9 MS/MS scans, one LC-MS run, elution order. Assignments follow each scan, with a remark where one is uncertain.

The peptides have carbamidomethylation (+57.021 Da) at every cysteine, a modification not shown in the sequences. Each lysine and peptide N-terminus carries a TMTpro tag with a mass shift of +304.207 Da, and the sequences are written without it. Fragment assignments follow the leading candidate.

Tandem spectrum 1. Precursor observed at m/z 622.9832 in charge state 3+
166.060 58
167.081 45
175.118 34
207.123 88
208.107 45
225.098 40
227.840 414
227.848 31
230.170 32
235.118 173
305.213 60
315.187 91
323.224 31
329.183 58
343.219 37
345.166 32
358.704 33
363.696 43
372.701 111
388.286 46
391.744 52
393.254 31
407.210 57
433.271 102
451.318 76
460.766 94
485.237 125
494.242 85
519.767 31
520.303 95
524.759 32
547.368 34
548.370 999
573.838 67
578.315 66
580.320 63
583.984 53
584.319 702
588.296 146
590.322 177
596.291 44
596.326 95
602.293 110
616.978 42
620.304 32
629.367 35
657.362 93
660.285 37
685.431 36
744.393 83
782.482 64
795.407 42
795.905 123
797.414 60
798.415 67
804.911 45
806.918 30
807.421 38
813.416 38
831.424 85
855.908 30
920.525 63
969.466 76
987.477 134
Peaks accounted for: y1 = 451.318; y2 = 548.370; y3 = 685.431; y3++ = 343.219; y4 = 782.482; y4++ = 391.744; b1 = 433.271; b2 = 520.303; b3 = 657.362; b3++ = 329.183; b4 = 744.393; b4++ = 372.701; b5 = 831.424; b9++ = 660.285; b4-H2O++ = 363.696; b5-H2O = 813.416; b5-H2O++ = 407.210; b7-H3PO4 = 987.477; b7-H3PO4++ = 494.242; a3 = 629.367; precursor-H3PO4+++ = 590.322; precursor-H2O+++ = 616.978; PH-CO internal = 207.123; SH internal = 225.098; PH internal = 235.118; tag ion = 305.213
Sequence: QSHSSSS[Phospho]PHPK, 75%; QSHSS[Phospho]SSPHPK, 10%; QSHSSS[Phospho]SPHPK, 10%
Positional isomers that this scan does not fully resolve.

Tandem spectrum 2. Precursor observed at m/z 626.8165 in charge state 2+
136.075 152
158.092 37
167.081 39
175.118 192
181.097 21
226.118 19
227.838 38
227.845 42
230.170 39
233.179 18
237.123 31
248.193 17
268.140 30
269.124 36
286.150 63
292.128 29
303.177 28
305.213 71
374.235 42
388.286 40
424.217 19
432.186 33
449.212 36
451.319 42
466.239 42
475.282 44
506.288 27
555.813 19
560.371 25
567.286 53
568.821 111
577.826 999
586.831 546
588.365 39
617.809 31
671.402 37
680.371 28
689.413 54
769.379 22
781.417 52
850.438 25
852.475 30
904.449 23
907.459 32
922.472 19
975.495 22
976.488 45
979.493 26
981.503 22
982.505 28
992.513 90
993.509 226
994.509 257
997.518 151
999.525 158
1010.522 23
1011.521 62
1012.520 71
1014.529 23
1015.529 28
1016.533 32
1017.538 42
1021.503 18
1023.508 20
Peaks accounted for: y1 = 175.118; y2 = 303.177; y3 = 466.239; y4 = 567.286; y5 = 680.371; y6 = 781.417; y1-NH3 = 158.092; y2-NH3 = 286.150; y3-NH3 = 449.212; b2-H3PO4 = 475.282; b3-H3PO4 = 588.365; b4-H3PO4 = 689.413; b4-H2O = 769.379; b5-H3PO4 = 852.475; precursor-H3PO4++ = 577.826; precursor-H2O++ = 617.809; YQ internal = 292.128; imm Y = 136.075; tag ion = 305.213
Sequence: S[Phospho]TLTYQR, 99%
PTMs: phosphorylation on S1 | Error: -0.0 ppm | Intensity explained: 42% | Residues the ladder does not order: none

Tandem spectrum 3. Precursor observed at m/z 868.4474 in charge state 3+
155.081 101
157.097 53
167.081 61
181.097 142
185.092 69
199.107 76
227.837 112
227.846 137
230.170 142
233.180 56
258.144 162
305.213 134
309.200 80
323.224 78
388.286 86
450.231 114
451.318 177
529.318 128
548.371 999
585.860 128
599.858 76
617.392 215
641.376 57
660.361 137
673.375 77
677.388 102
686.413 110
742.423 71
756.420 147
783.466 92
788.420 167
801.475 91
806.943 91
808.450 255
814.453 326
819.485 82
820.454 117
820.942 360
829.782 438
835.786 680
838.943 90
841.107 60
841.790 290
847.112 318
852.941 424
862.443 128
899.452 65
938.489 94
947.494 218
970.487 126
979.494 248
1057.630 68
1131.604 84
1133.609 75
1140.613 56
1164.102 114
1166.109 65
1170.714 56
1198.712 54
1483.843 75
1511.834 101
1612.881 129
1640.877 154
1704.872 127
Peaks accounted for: y1 = 451.318; y2 = 548.371; y5 = 899.452; y5++ = 450.231; b3 = 677.388; b8 = 1198.712; b8++ = 599.858; b9++ = 673.375; b11++ = 788.420; b12 = 1704.872; b12++ = 852.941; y3-H3PO4 = 617.392; y3-H3PO4++ = 309.200; y5-H3PO4 = 801.475; b3-NH3 = 660.361; b11-CH4SO = 1511.834; b12-CH4SO = 1640.877; b15-H3PO4++ = 979.494; a8 = 1170.714; precursor-H3PO4+++ = 835.786; precursor-CH4SO+++ = 847.112; precursor-H2O+++ = 862.443; PS-CO internal = 157.097; PS-H2O internal = 167.081; PT-H2O internal = 181.097; PS internal = 185.092; PT internal = 199.107; tag ion = 305.213
Sequence: SERPPTILM[Oxidation]TEEPSS[Phospho]PK, 99%
PTMs: oxidation on M9 and phosphorylation on S15 | Error: -0.3 ppm | Intensity explained: 52% | Residues the ladder does not order: S1-R3, P4-L8, T10-E11, P13-S15

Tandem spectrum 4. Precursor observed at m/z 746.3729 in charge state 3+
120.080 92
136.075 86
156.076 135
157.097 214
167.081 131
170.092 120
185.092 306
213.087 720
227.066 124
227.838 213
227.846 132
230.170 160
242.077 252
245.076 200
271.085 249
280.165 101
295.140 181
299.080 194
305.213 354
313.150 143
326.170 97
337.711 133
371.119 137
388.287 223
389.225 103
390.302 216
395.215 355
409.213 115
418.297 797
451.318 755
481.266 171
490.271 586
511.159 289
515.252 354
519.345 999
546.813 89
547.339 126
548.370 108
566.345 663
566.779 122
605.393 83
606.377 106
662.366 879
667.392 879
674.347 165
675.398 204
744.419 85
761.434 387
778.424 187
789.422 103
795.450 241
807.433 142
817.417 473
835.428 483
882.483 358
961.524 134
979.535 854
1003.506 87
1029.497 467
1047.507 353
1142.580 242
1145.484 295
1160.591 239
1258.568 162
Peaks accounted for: y1 = 451.318; y2 = 566.345; y3 = 667.392; y4 = 795.450; y5 = 882.483; y6 = 979.535; y6++ = 490.271; y7++ = 546.813; b1 = 418.297; b2 = 519.345; b3 = 606.377; b7 = 1145.484; b8 = 1258.568; y4-NH3 = 778.424; y4-H2O++ = 389.225; y6-H2O = 961.524; y6-H2O++ = 481.266; b4-H3PO4 = 675.398; b5-H3PO4 = 835.428; b7-H3PO4 = 1047.507; b8-H3PO4 = 1160.591; a1 = 390.302; PS-CO internal = 157.097; PS-H2O internal = 167.081; PS internal = 185.092; PD internal = 213.087; PSQ-H2O internal = 295.140; PSQ internal = 313.150; PDL internal = 326.170; tag ion = 305.213
Sequence: LTSS[Phospho]CPDLPSQTDK, 95%
PTMs: phosphorylation on S4 | Error: +1.1 ppm | Intensity explained: 61% | Residues the ladder does not order: S4-D7

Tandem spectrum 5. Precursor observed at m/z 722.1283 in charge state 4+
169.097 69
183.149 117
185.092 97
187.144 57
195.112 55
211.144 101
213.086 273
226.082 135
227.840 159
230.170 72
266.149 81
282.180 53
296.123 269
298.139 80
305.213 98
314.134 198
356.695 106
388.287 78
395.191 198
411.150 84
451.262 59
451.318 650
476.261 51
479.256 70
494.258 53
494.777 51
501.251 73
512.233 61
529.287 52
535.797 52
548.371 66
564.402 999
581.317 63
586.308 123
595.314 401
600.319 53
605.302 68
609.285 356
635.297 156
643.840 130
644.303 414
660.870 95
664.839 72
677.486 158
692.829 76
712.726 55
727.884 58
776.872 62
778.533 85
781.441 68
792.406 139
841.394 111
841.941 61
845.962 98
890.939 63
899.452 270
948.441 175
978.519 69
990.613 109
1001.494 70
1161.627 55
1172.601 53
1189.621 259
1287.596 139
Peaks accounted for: y1 = 451.318; y2 = 564.402; y3 = 677.486; y4 = 778.533; y6 = 990.613; b9 = 1287.596; b9++ = 644.303; b10++ = 692.829; b12++ = 776.872; b13++ = 841.394; b15++ = 948.441; y16-H3PO4++ = 978.519; b6-H3PO4++ = 451.262; b7-H3PO4++ = 494.777; b9-H3PO4 = 1189.621; b9-H3PO4++ = 595.314; b9-H2O++ = 635.297; b10-H3PO4++ = 643.840; b12-H3PO4++ = 727.884; b13-H3PO4++ = 792.406; b14-H3PO4++ = 841.941; b15-H3PO4++ = 899.452; PA internal = 169.097; DP-CO internal = 185.092; PP internal = 195.112; DP internal = 213.086; PPA internal = 266.149; PDT-H2O internal = 296.123; PAE internal = 298.139; PDT internal = 314.134; PPAE internal = 395.191; PPAEV internal = 494.258; PAEVD internal = 512.233; PPAEVD internal = 609.285; tag ion = 305.213
Sequence: RVNSAS[Phospho]SSNPPAEVDPDTILK, 60%; RVNS[Phospho]ASSSNPPAEVDPDTILK, 30%; RVNSASS[Phospho]SNPPAEVDPDTILK, 10%
Positional isomers that this scan does not fully resolve.

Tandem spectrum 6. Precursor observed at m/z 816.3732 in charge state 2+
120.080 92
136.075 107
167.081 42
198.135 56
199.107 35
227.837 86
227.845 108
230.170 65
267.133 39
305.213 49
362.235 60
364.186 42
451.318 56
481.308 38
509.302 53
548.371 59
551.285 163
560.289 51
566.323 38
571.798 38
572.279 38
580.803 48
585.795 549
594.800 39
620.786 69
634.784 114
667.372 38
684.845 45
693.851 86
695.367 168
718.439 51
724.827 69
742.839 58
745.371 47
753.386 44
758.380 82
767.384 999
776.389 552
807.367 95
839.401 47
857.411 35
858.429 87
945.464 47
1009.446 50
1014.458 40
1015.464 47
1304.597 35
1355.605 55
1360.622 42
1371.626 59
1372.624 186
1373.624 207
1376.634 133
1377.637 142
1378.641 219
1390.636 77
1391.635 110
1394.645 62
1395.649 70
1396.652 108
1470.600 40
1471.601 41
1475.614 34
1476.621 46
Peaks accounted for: y2 = 267.133; y3 = 364.186; b1 = 362.235; b2 = 509.302; b3 = 566.323; b4 = 695.367; b5 = 858.429; b6 = 945.464; b7++ = 551.285; b8++ = 634.784; y7-H3PO4 = 839.401; b8-H3PO4++ = 585.795; b10-H3PO4++ = 684.845; b10-H2O++ = 724.827; a2 = 481.308; a4 = 667.372; precursor-H3PO4++ = 767.384; precursor-H2O++ = 807.367; PT internal = 199.107; imm F = 120.080; imm Y = 136.075; tag ion = 305.213
Sequence: GFGEYSRS[Phospho]PTF, 99%
PTMs: phosphorylation on S8 | Error: -2.1 ppm | Intensity explained: 46% | Residues the ladder does not order: T10-F11

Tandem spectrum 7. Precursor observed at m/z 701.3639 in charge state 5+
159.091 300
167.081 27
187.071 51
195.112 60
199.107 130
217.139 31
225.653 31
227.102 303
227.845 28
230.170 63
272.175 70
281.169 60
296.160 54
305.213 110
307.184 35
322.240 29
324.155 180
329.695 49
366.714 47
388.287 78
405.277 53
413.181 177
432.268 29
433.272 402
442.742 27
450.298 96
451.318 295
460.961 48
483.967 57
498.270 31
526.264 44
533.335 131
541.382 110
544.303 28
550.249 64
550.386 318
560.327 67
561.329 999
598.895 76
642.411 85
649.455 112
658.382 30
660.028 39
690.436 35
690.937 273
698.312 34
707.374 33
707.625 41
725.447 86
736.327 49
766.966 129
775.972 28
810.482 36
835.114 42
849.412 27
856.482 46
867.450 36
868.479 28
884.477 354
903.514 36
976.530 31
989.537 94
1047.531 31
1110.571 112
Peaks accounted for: y1 = 451.318; y2 = 550.386; y3 = 649.455; y4++ = 541.382; y5++ = 598.895; y6++ = 642.411; y7++ = 690.937; y7+++ = 460.961; y10++ = 868.479; y14++ = 1047.531; b1 = 433.272; b2 = 561.329; b3 = 658.382; b5 = 884.477; b7 = 1110.571; y8-H3PO4++ = 725.447; y9-H3PO4++ = 775.972; b2-NH3 = 544.303; b5-NH3 = 867.450; a1 = 405.277; a2 = 533.335; a5 = 856.482; GE internal = 187.071; PP internal = 195.112; PE-CO internal = 199.107; PE internal = 227.102; PPE internal = 324.155; PEW internal = 413.181; PEWI internal = 526.264; PPEPE internal = 550.249; PEWIGD internal = 698.312; PPEPEW internal = 736.327; imm W = 159.091; tag ion = 305.213
Sequence: QQPPEPEWIGDGESTS[Phospho]PSDKVVK, 98%
PTMs: phosphorylation on S16 | Error: -0.5 ppm | Intensity explained: 78% | Residues the ladder does not order: P4-E5, P6-E7, W8-I9, G10-E13, S14-S16

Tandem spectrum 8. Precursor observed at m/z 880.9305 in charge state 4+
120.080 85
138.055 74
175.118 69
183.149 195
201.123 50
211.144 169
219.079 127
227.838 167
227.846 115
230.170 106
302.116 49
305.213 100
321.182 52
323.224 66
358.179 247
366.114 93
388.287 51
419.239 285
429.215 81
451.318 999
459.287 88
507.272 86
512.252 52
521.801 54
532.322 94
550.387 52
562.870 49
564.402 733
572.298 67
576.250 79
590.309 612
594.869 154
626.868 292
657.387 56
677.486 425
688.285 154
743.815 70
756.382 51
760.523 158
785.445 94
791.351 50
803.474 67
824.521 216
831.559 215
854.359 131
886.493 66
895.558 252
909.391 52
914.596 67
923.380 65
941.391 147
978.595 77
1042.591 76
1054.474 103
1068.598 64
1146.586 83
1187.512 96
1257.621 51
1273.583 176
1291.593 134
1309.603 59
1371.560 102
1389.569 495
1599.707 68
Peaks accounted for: y1 = 175.118; y3 = 419.239; y4 = 532.322; y7 = 803.474; y10 = 1146.586; b2 = 459.287; b4 = 657.387; b5 = 785.445; b6 = 886.493; y11-NH3 = 1257.621; y23-NH3++ = 1309.603; b8-H3PO4 = 1068.598; imm F = 120.080; tag ion = 305.213
Sequence: PGPTQTLS[Phospho]PNGENNNDIIQDNNGTIIPFR, 90%
PTMs: phosphorylation on S8 | Error: -0.8 ppm | Intensity explained: 13% | Residues the ladder does not order: P1-G2, P3-T4, L7-Q19, D20-N22, G23-I25, P27-F28

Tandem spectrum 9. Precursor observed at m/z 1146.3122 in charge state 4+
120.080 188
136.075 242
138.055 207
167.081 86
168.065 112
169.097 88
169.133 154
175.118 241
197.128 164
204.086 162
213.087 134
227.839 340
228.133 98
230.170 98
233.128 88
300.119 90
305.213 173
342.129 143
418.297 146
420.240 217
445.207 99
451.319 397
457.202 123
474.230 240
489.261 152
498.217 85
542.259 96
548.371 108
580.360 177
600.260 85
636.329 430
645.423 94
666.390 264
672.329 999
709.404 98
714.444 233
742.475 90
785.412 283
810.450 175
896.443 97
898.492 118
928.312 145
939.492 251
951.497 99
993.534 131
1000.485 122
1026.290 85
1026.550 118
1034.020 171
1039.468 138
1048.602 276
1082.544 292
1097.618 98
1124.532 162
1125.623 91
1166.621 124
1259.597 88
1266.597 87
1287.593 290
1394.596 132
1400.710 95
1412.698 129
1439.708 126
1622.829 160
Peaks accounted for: y1 = 451.319; y2 = 580.360; y3 = 709.404; y4 = 810.450; y5 = 939.492; y7 = 1166.621; b1 = 418.297; b3 = 645.423; b9 = 1400.710; b4-H3PO4 = 714.444; imm Y = 136.075; tag ion = 305.213
Sequence: LNLS[Phospho]PSQYINEENLPVYPDEINSSDSINIETEEK, 85%; something unlisted, 15%
PTMs: phosphorylation on S4 | Error: +0.3 ppm | Intensity explained: 20% | Residues the ladder does not order: N2-L3, S4-I9, N10-I27, N28-I29

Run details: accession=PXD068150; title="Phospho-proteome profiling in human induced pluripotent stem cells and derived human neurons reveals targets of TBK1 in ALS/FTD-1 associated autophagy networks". The biological material was derived from Homo sapiens. Protease used: trypsin. The method of fragmentation was HCD.